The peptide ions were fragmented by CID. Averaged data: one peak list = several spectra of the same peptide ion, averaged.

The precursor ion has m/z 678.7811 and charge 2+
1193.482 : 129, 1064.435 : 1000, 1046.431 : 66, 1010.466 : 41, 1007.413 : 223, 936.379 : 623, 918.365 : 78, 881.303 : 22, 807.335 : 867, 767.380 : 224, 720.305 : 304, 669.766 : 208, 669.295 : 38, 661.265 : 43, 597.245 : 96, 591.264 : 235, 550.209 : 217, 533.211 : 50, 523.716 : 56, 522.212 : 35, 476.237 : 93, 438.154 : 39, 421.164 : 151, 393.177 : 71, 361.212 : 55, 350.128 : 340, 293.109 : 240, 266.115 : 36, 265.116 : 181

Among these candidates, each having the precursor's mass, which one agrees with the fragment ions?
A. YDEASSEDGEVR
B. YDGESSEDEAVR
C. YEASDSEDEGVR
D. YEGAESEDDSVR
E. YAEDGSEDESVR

It's D: YEGAESEDDSVR. How many b and y ions match? 2 for A, 2 for B, 4 for C, 15 for D and 3 for E.

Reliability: very high, 99%
Explained peaks:
- a2, 265.116
- a2 13C, 266.115
- b2, 293.109
- b3, 350.128
- y3, 361.212
- a4, 393.177
- b4, 421.164
- y4, 476.237
- a5, 522.212
- y10-H2O^2+, 523.716
- b5, 550.209
- y5, 591.264
- y11^2+, 597.245
- precursor-H2O^2+, 669.766
- y6, 720.305
- y7, 807.335
- b8, 881.303
- y8-H2O, 918.365
- y8, 936.379
- y9, 1007.413
- y10-H2O, 1046.431
- y10, 1064.435
- y11, 1193.482